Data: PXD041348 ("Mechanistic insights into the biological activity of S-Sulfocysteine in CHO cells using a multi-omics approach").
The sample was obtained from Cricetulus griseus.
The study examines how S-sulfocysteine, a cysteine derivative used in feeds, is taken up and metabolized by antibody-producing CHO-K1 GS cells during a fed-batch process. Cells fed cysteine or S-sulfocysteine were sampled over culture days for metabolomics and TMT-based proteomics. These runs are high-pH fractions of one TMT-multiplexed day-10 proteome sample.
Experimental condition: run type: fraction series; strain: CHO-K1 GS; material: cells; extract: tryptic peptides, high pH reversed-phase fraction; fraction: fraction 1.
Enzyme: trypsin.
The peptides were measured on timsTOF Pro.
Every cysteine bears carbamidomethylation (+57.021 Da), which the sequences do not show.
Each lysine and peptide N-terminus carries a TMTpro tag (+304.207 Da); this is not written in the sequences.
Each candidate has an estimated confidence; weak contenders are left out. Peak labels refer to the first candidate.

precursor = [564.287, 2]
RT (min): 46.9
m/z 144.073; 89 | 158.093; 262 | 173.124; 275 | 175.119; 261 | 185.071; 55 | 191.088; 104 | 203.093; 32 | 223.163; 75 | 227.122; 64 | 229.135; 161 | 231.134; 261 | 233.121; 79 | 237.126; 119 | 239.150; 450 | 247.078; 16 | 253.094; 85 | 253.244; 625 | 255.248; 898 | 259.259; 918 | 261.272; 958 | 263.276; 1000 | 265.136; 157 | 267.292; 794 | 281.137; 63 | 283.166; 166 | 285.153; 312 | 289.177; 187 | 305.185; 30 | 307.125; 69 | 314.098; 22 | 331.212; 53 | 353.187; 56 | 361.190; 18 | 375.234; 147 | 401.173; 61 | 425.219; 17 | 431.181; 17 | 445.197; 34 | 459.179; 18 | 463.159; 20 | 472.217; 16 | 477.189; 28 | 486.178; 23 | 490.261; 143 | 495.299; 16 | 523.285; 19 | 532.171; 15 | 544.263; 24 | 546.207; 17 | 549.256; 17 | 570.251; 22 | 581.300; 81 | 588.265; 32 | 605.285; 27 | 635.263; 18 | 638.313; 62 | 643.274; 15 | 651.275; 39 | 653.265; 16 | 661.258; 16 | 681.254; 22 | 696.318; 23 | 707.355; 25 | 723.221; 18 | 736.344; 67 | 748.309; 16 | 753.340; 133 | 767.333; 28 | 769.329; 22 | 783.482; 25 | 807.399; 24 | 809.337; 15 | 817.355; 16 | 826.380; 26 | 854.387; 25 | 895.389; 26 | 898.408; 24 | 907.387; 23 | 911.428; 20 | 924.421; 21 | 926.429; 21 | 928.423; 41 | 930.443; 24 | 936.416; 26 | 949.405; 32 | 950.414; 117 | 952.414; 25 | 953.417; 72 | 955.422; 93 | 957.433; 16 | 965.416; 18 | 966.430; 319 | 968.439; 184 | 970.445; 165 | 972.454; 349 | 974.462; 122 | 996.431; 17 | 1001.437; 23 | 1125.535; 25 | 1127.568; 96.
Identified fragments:
175.119	y1 +R
375.234	y3 +TV
490.261	y4 +D
605.285	y5 +D
523.285	b2 +SM
638.313	b3 +D
753.340	b4 +D
854.387	b5 +T
158.093	y1-17
588.265	y5-17
1127.568	precursor
Candidate: SMDDTVR (prob. 0.75)